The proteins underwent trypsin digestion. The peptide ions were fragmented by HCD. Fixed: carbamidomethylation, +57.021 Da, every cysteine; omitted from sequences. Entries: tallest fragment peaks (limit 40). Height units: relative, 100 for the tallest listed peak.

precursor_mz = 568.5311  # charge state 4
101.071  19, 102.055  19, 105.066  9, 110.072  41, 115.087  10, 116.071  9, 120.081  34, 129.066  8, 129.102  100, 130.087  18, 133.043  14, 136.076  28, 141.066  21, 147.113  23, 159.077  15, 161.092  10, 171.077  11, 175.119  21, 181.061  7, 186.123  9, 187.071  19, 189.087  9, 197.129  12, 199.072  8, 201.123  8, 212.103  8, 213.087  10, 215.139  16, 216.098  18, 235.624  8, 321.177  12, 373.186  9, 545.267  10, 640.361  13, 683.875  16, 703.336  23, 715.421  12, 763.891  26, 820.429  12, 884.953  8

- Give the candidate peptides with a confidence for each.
  ADTSQEICSPRLPISASHSSK
Probability: 0.99

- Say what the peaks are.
  101.07 imm. Q | 102.06 imm. E | 110.07 imm. H | 129.10 y1-H2O | 130.09 y1-NH3 | 133.04 imm. C(cam) | 147.11 y1 | 159.08 a2 | 161.09 y3++ | 187.07 b2 | 321.18 y3 | 545.27 y5 | 640.36 y12++ | 683.88 y13++ | 703.34 y7 | 763.89 y14++ | 820.43 y15++ | 884.95 y16++

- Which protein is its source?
  Nuclear pore complex protein Nup98-Nup96 (NUP98, P52948), residues 1020 to 1040.

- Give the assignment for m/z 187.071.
  The identity of the m/z 187.071 peak is b2: the first 2 residues (AD), charge 1+.

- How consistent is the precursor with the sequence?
  Expected m/z 568.5313; deviation -0.4 ppm.